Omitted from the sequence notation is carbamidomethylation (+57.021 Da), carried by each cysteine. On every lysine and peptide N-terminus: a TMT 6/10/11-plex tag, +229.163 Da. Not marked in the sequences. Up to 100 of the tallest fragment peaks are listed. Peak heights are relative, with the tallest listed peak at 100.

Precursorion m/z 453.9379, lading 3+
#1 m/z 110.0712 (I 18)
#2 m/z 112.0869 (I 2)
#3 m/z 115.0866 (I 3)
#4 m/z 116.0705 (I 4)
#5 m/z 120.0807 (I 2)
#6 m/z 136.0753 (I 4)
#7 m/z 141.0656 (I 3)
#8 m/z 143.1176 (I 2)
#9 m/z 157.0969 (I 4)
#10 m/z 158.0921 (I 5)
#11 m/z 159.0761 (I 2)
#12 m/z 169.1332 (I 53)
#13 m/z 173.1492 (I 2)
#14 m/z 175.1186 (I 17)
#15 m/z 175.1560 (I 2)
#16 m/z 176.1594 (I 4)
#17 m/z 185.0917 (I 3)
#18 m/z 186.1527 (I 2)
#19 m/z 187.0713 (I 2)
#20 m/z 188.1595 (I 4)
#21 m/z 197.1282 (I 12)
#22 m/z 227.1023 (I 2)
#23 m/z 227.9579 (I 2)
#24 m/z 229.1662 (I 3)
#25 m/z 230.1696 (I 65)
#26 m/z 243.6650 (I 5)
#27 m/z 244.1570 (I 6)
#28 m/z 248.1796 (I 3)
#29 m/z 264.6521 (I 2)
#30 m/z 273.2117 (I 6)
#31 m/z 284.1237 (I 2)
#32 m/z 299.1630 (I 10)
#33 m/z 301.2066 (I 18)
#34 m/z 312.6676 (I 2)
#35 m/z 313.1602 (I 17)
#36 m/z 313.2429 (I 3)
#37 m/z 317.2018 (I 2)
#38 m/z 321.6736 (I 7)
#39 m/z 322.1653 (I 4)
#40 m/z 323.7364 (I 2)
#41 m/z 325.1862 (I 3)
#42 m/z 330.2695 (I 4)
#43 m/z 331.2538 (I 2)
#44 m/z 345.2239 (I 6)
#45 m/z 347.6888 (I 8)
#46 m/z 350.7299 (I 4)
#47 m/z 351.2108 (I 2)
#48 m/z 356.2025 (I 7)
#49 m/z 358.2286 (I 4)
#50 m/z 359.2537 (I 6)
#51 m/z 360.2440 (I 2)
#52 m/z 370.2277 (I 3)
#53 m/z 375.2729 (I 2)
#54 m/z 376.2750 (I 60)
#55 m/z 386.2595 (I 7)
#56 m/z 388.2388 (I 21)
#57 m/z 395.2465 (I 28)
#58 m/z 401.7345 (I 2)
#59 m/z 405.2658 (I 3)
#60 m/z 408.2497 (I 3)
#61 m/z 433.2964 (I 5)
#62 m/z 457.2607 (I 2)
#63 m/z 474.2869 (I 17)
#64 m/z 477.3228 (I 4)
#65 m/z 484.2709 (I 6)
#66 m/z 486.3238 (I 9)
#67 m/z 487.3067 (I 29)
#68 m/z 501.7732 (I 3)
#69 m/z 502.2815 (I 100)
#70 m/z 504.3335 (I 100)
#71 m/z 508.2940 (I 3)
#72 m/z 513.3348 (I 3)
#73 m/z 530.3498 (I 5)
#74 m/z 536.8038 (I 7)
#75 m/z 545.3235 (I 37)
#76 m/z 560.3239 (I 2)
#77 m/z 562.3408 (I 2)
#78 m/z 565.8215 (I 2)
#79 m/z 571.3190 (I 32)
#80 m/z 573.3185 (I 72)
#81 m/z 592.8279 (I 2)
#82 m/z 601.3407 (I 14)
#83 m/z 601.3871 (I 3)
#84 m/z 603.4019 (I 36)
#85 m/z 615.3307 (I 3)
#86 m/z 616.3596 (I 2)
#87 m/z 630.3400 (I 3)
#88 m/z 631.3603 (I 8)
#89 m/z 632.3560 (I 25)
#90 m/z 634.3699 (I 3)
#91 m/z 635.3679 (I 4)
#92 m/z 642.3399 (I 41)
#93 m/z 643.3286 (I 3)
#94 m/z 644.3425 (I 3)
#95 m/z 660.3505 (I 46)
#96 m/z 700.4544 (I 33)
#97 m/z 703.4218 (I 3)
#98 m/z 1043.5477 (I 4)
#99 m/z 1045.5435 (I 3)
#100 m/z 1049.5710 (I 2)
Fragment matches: 376.2750 y1 +K, 504.3335 y2 +Q, 603.4019 y3 +V, 700.4544 y4 +P, 350.7299 y4^2, 301.2066 b1 +A, 388.2388 b2 +S, 502.2815 b3 +N, 573.3185 b4 +A, 660.3505 b5 +S, 486.3238 y2-H2O, 487.3067 y2-NH3, 244.1570 y2-NH3^2, 370.2277 b2-H2O, 484.2709 b3-H2O, 642.3399 b5-H2O, 643.3286 b5-NH3, 273.2117 a1, 360.2440 a2, 474.2869 a3, 545.3235 a4, 632.3560 a5, 141.0656 int(AS-H2O), 157.0969 int(SP-CO), 159.0761 int(AS), 169.1332 int(PV-CO), 185.0917 int(SP), 197.1282 int(PV), 325.1862 int(PVQ), 230.1696 whole tag
Shortlist:
#1 ASNASPVQK, 0.99
Mods: only the fixed ones | Calculated mass: 1358.7924 Da | Cleavages seen: 8 of 8 | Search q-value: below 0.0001 | Precursor neutral mass: 1358.792 Da

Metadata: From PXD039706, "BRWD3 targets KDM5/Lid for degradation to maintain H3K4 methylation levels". The sample under study is from Drosophila melanogaster. Experimental condition: material: embryos; time: 18-24 h after egg laying; extract: anti-HA immunoprecipitation; mixed conditions: BRWD3-HA IP and Oregon-R control IP, 3 replicates each. Protein cleavage by trypsin. Measured on Orbitrap Fusion (HCD).